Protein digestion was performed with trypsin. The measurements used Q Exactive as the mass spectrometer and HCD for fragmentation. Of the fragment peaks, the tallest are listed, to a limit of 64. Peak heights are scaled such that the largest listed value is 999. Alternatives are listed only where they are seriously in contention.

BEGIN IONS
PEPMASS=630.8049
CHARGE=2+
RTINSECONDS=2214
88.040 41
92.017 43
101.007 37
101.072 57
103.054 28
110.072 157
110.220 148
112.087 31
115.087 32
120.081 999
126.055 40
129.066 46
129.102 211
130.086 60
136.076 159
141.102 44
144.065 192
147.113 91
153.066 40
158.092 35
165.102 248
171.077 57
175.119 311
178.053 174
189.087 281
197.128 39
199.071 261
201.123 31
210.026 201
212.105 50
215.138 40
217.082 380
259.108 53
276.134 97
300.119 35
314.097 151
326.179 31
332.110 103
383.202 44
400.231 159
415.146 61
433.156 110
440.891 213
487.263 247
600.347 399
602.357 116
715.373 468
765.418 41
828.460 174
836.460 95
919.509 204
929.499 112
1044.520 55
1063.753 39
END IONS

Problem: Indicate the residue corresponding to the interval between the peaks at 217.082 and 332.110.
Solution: For a gap of 115.028, the match is aspartate (D), with residue mass 115.027.

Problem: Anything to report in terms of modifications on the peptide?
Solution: No reportable modification.

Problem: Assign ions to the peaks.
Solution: a1 (88.040); Imm-R-NH3 (112.087); y1-NH3 (158.092); y1 (175.119); a2 (189.087); internal-TL-H2O (197.128); b2-H2O (199.071); internal-LS (201.123); internal-TL (215.138); b2 (217.082); b3-H2O (314.097); y3-NH3 (326.179); b3 (332.110); y4-NH3 (383.202); y4 (400.231); b4-H2O (415.146); b4 (433.156); y5 (487.263); y6 (600.347); y7 (715.373); y8 (828.460); y9 (929.499); y10 (1044.520)

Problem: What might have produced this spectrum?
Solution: DTDTLDLSGPAR 0.99

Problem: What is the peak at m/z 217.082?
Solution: The peak at m/z 217.082 is assigned to b2, which represents the first 2 residues (DT), charge 1+.

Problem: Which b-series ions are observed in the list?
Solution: b2, b3 and b4.